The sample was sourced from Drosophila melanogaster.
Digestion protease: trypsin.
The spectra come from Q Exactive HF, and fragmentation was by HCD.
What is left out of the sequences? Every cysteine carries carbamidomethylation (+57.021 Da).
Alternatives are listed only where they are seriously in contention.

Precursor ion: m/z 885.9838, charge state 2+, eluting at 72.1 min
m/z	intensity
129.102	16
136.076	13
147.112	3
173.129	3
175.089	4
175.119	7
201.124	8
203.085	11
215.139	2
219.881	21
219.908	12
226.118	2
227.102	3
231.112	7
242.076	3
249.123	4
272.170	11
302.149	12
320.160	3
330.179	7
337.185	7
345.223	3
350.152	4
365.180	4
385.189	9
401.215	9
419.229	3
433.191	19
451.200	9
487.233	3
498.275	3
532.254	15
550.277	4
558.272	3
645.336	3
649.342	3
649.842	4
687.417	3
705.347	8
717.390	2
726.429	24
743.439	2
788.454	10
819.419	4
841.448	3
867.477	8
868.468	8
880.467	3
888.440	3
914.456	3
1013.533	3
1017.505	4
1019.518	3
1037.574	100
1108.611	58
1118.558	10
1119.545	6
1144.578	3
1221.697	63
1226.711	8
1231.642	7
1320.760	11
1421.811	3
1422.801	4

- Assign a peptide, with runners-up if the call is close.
  MAFTVIAPVDLNLNPR (99%)

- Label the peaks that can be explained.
  175.119 = y(1); 272.170 = y(2); 726.429 = y(6); 841.448 = y(7); 1037.574 = y(9); 1108.611 = y(10); 1221.697 = y(11); 1320.760 = y(12); 1421.811 = y(13); 203.085 = b(2); 350.152 = b(3); 451.200 = b(4); 433.191 = b(4)-18; 532.254 = b(5)-18; 645.336 = b(6)-18; 175.089 = a(2); 173.129 = internal TV-28; 201.124 = internal TV; 231.112 = internal FT-18; 249.123 = internal FT; 302.149 = internal AFT-18; 320.160 = internal AFT; 419.229 = internal AFTV

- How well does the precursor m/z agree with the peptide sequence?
  Calculated m/z 885.9822 implies an error of +1.8 ppm.